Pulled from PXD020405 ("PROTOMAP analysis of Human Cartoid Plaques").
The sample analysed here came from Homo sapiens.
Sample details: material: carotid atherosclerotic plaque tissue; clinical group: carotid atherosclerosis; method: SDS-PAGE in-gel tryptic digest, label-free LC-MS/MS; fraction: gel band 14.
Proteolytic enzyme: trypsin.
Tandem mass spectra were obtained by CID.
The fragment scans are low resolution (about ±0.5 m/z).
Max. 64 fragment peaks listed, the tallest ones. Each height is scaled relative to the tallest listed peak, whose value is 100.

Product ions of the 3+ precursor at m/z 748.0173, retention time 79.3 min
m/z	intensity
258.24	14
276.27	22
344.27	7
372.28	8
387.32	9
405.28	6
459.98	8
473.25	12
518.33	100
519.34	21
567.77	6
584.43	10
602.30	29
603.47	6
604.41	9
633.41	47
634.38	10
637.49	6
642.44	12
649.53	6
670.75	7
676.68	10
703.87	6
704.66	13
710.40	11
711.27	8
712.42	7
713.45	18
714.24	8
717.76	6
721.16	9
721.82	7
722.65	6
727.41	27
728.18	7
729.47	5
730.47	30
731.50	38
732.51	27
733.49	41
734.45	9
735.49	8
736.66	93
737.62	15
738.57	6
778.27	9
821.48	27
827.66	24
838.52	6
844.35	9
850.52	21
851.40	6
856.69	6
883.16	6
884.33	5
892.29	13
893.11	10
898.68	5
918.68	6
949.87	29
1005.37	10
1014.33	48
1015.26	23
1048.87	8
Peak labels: 258.24 y_2-H2O; 276.27 y_2; 473.25 b_8²⁺; 567.77 y_10²⁺; 604.41 y_5; 633.41 y_16³⁺; 649.53 y_11²⁺; 676.68 y_17³⁺; 710.40 y_18³⁺; 713.45 y_12²⁺; 778.27 y_13²⁺; 827.66 y_14²⁺; 892.29 y_15²⁺; 918.68 y_8; 949.87 y_16²⁺; 1014.33 y_17²⁺; 1048.87 b_18²⁺
Best candidate: [Carbamidomethyl]-GTEDEVEKYSESVKEAQEK - doubtful, 30%; GTE[Carbamidomethyl]DEVEKYSESVKEAQEK - doubtful, 25%; GTED[Carbamidomethyl]EVEKYSESVKEAQEK - doubtful, 5%
Precursor neutral mass: 2241.030 Da